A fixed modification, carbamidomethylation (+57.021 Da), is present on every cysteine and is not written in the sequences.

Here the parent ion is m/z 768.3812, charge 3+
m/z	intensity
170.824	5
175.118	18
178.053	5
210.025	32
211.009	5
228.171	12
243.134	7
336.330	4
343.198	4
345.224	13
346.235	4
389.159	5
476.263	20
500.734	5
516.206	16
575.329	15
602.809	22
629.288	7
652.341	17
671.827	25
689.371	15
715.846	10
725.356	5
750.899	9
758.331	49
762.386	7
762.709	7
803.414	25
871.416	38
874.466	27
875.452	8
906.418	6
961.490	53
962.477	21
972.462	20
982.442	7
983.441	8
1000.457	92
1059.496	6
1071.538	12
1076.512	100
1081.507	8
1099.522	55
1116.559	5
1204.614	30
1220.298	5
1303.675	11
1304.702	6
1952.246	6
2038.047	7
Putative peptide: ERDDLELEVKDSANNVMGLR (99%)
Chemical formula: C94H159N29O36S; Calculated mass: 2302.1223 Da; Precursor mass error: -0.2 ppm; Stretches of unproven order: E1-D4, G18-L19
Fragment ions:
1076.512: y10
1000.457: b8
1099.522: b9
961.490: y9
758.331: b6
871.416: b7
1204.614: y11
874.466: y8
671.827: b11²⁺
803.414: y7
602.809: y11²⁺
476.263: y4
972.462: a8
175.118: y1
652.341: y12²⁺
516.206: b4
575.329: y5
689.371: y6
345.224: y3
228.171: internal-VK
1303.675: y12
1081.507: b9-H2O
983.441: b8-NH3
982.442: b8-H2O
762.709: precursor-NH3³⁺
762.386: precursor-H2O³⁺
629.288: b5
243.134: internal-LE
1059.496: y10-NH3
500.734: b8²⁺
343.198: internal-VKD

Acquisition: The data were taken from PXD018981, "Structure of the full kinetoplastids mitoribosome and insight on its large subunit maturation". Organisms in this study: Leishmania tarentolae and Trypanosoma cruzi cruzi. Proteins were digested with trypsin. Spectrometer: Q Exactive.